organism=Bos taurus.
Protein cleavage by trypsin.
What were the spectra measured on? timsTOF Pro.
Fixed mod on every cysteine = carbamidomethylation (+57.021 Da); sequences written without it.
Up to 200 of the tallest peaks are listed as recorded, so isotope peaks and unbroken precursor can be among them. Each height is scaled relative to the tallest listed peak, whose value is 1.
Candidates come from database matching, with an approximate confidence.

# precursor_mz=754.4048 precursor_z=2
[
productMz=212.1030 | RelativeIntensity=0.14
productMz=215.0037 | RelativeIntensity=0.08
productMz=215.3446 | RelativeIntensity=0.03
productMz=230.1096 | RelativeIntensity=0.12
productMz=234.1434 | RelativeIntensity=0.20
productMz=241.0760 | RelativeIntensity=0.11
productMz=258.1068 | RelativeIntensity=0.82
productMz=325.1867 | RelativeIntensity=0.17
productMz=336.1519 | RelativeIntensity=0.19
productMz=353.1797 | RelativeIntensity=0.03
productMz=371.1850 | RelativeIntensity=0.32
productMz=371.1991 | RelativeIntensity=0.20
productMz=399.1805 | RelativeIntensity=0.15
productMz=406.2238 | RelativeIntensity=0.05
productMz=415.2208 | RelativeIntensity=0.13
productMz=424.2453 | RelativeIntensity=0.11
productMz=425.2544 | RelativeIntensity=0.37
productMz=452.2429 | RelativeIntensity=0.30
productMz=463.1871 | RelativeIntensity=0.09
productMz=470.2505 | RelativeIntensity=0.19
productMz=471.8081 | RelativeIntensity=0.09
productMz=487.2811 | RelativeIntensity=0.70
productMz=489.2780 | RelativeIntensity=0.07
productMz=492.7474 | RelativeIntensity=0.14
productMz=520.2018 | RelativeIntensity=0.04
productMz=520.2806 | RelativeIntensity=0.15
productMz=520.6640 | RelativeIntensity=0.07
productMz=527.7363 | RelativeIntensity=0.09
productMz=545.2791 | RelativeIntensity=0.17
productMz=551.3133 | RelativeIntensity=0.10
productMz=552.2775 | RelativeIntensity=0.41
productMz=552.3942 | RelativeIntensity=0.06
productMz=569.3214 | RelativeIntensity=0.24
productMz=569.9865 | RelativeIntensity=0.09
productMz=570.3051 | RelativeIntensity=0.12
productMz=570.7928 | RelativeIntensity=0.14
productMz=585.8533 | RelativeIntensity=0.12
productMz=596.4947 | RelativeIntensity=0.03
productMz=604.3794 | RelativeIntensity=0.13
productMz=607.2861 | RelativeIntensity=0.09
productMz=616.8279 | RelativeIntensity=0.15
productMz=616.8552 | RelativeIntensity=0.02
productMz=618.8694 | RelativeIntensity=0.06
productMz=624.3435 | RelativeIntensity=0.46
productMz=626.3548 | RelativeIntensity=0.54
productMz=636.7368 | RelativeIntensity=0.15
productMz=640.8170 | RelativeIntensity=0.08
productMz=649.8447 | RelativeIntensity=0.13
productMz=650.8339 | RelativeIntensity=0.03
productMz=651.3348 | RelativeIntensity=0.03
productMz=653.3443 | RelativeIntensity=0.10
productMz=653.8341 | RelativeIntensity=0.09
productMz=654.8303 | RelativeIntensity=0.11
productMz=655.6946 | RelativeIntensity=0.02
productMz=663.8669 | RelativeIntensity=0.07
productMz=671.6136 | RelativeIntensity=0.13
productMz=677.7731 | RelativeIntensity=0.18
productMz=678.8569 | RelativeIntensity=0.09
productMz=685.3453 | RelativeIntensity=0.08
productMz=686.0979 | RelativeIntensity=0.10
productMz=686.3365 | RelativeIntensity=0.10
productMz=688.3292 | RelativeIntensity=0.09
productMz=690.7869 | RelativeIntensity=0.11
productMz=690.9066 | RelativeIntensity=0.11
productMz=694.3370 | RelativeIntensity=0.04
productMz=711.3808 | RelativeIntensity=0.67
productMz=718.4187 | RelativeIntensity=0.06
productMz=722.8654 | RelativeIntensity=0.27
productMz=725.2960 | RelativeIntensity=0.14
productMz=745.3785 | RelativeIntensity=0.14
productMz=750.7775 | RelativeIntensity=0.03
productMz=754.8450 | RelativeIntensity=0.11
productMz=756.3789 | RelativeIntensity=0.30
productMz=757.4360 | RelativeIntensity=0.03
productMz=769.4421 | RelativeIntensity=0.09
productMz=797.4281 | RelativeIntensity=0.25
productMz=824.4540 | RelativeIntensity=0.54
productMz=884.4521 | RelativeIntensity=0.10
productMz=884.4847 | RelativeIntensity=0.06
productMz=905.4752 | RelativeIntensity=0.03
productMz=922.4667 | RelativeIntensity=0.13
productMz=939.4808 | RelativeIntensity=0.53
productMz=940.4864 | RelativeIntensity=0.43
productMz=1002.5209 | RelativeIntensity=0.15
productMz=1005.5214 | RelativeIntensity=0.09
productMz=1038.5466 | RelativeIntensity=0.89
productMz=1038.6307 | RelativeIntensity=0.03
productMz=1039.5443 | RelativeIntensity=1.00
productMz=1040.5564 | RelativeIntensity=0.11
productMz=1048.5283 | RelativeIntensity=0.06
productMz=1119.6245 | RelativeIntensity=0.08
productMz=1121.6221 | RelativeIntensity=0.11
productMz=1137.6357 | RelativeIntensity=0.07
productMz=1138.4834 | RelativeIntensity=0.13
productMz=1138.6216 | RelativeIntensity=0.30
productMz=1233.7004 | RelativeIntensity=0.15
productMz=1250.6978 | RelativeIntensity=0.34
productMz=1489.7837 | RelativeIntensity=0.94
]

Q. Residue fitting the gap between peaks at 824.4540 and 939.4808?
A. The residue mass of aspartate (D) is 115.0269, which matches the gap of 115.0268.

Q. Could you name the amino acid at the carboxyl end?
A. Lysine (K).

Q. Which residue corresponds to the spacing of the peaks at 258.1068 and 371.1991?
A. That is a gap of 113.0923, so it matches leucine or isoleucine (L/I) (residue mass 113.0841).

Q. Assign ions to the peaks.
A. 234.1434 y2, 487.2811 y5, 624.3435 y6, 711.3808 y7, 824.4540 y8, 939.4808 y9, 470.2505 y9++, 1038.5466 y10, 1137.6357 y11, 1250.6978 y12, 258.1068 b2, 371.1991 b3, 569.3214 b5, 797.4281 b7, 884.4847 b8, 694.3370 y7-NH3, 922.4667 y9-NH3, 1119.6245 y11-H2O, 1233.7004 y12-NH3, 616.8552 y12-H2O++, 241.0760 b2-NH3, 353.1797 b3-H2O, 452.2429 b4-H2O, 551.3133 b5-H2O, 230.1096 a2, 769.4421 a7, 940.4864 y9 iso1, 1039.5443 y10 iso1, 1040.5564 y10 iso2

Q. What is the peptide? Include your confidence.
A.
1. EQIVVDLSHPGVSK (confidence 0.99)

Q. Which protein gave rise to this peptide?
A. UDP-glucose 6-dehydrogenase (UGDH, P12378), residues 374 to 387.

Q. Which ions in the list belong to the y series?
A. y2, y5, y6, y7, y8, y9, y10, y11 and y12.

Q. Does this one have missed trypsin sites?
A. No.

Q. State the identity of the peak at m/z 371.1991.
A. For m/z 371.1991, the assignment is b3: the first 3 residues (EQI), charge 1+.